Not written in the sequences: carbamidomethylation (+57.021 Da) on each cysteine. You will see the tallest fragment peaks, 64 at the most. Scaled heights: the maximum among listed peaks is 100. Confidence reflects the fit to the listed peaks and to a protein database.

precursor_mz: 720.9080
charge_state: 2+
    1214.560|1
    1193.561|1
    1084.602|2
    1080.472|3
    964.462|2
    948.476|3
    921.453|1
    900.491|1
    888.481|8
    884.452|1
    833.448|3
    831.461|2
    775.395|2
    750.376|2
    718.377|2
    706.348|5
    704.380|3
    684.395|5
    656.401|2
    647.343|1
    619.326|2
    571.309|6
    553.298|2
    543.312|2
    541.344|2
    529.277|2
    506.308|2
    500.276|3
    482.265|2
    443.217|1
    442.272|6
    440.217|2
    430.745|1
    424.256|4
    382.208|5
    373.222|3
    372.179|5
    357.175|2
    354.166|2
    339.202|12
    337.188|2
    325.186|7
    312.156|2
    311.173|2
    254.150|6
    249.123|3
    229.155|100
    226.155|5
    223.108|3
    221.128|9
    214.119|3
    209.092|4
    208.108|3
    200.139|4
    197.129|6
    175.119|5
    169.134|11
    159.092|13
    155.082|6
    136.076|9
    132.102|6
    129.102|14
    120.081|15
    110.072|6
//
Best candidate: IAKEEIFGPVQPL
ID confidence: probable, 85%
Competing matches: IAKEEIFGPVQPI (unlikely, 15%)
Mods: none; Molecular formula: C68H109N15O19; Theoretical neutral mass: 1439.8024 Da; Mass error: -0.7 ppm; Matched intensity: 60%; Bonds covered: 7 of 12; Residues whose order the peaks leave open: I1-E5, P9-V10
Marked peaks under the best match: 132.102 [y1], 229.155 [y2], 571.309 [b5], 684.395 [b6], 831.461 [b7], 888.481 [b8], 1084.602 [b10], 339.202 [y3-H2O], 424.256 [b4-H2O], 553.298 [b5-H2O], 543.312 [a5], 656.401 [a6], 155.082 [internal-GP], 169.134 [internal-PV-CO], 197.129 [internal-PV], 200.139 [internal-AK], 254.150 [internal-GPV], 325.186 [internal-PVQ], 354.166 [internal-EEI-H2O], 372.179 [internal-EEI], 382.208 [internal-GPVQ], 120.081 [immonium F]

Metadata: The sample was prepared from Mus musculus. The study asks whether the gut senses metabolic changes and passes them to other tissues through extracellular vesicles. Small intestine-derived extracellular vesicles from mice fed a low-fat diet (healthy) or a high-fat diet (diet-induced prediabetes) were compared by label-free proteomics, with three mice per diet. Sample details: material: small intestine-derived extracellular vesicles; treatment: high-fat diet; extract: ultracentrifugation and sucrose cushion EV pellet. Protease used: trypsin. The instrument in this experiment was Q Exactive HF.